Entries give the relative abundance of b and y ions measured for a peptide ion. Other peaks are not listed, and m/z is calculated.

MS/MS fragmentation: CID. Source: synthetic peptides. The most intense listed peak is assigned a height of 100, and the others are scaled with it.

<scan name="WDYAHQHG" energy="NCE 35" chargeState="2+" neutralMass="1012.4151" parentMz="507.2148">
<mz>213.098 239.611 302.114 337.140 341.157 356.662 414.175 465.177 469.699 478.216 536.214 549.253 673.273 712.316 801.331 827.343</mz>
<intensity>8.9 4.4 33.3 2.2 13.3 35.5 22.2 17.8 46.7 48.9 6.7 42.2 20.0 100.0 6.7 28.9</intensity>
<label>"y2" "y4++" "b2" "b5++" "y3" "y6++" "y7++" "b3" "b7++" "y4" "b4" "y5" "b5" "y6" "b6" "y7"</label>
</scan>

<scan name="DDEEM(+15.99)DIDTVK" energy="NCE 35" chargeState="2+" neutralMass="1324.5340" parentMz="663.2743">
<mz>231.061 246.181 347.229 360.104 419.205 462.256 483.726 489.146 548.247 575.340 605.761 636.182 690.367 751.209 837.402 864.293 966.445 979.320 1080.367 1095.487 1179.436</mz>
<intensity>9.0 6.0 18.0 14.0 2.0 100.0 3.0 17.0 32.0 16.0 8.0 23.0 49.0 14.0 65.0 47.0 54.0 16.0 11.0 11.0 24.0</intensity>
<label>"b2" "y2" "y3" "b3" "y7++" "y4" "y8++" "b4" "y9++" "y5" "y10++" "b5" "y6" "b6" "y7" "b7" "y8" "b8" "b9" "y9" "b10"</label>
</scan>

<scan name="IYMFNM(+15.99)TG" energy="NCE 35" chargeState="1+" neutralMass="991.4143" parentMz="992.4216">
<mz>324.122 408.195 438.165 555.264 585.234 669.307 716.274 816.342 879.338 917.390</mz>
<intensity>3.0 6.0 37.0 6.0 42.0 25.0 100.0 66.0 11.0 50.0</intensity>
<label>"y3" "b3" "y4" "b4" "y5" "b5" "y6" "b6" "y7" "b7"</label>
</scan>